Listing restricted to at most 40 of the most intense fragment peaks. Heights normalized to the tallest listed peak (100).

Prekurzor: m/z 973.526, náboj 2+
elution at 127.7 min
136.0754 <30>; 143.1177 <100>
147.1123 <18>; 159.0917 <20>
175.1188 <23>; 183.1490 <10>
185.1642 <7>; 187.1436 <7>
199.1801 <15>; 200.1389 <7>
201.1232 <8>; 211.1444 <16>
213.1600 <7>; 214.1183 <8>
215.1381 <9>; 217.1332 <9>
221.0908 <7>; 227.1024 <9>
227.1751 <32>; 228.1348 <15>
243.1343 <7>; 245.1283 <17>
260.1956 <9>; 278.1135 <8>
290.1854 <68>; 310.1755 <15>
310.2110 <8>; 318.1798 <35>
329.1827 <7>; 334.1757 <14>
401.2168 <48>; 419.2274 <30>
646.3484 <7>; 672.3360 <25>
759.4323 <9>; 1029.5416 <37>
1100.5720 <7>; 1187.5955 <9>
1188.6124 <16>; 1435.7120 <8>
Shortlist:
1) (+57.02)-IFTLNLSAPFISQFYK [likely]
Annotated peaks: 147.11 [y1] | 310.18 [y2] | 672.34 [y5] | 1029.54 [y8] | 1100.57 [y9] | 1187.60 [y10] | 318.18 [b2] | 419.23 [b3] | 646.35 [b5] | 759.43 [b6] | 401.22 [b3-H2O] | 143.12 [a1] | 290.19 [a2] | 187.14 [int. TL-CO] | 200.14 [int. LN-CO] | 201.12 [int. LS] | 215.14 [int. TL] | 217.13 [int. PF-CO] | 228.13 [int. LN] | 245.13 [int. PF] | 329.18 [int. TLN] | 136.08 [imm(Y)]

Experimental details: The biological source of the sample is Homo sapiens. Experimental condition: strain: UM-UC-3; material: cultured cells; genotype: HDAC5 overexpression (lentiviral); health: urothelial carcinoma; medium: DMEM GlutaMAX with 10% fetal calf serum. Protein digestion was performed with trypsin. Fragmentation: HCD; instrument: Q Exactive.